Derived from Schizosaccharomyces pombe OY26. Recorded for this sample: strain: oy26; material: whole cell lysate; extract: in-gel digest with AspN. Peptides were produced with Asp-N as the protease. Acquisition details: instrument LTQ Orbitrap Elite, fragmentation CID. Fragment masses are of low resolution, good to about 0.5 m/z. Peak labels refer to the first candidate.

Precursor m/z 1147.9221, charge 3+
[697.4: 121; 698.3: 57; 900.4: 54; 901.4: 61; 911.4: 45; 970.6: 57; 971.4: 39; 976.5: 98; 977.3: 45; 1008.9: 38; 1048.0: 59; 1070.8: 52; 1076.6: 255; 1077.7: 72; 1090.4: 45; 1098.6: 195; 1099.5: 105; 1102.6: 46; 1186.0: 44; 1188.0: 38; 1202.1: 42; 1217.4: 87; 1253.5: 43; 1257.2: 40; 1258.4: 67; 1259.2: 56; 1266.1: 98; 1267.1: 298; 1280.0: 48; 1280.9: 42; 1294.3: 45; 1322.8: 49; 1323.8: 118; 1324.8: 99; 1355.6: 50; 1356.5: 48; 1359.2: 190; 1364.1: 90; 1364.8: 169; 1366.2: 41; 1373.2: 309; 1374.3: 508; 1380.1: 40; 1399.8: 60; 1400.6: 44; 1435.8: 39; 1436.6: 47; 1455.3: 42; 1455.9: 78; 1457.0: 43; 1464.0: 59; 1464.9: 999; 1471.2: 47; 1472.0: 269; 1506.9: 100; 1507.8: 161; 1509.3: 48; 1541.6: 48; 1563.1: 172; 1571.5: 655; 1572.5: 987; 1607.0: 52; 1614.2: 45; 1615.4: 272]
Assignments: y7 = 697.4; y7 isotope = 698.3; y30+++ = 1076.6; y25++ or b24++ = 1323.8; b25-H2O++ = 1364.1; b25++ = 1373.2; y26++ = 1380.1; b27++ = 1471.2; b28++ = 1506.9; b29++ = 1571.5; y30++ = 1614.2
Suggested sequence: TIPDKQLAAVFHTHGGPENVKFEEVPVAEPGQ
Estimated confidence: 90%
Elemental formula: C155H237N41O48 | Calculated mass: 3440.7365 Da | Error: +2.3 ppm | Explained intensity: 22% | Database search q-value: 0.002 | Protein match: Alcohol dehydrogenase (adh1, P00332) | Observed mass: 3440.744 Da | Order taken from the database: T1-I2, P3-Q6, L7-V25, P26-V27, P30-Q32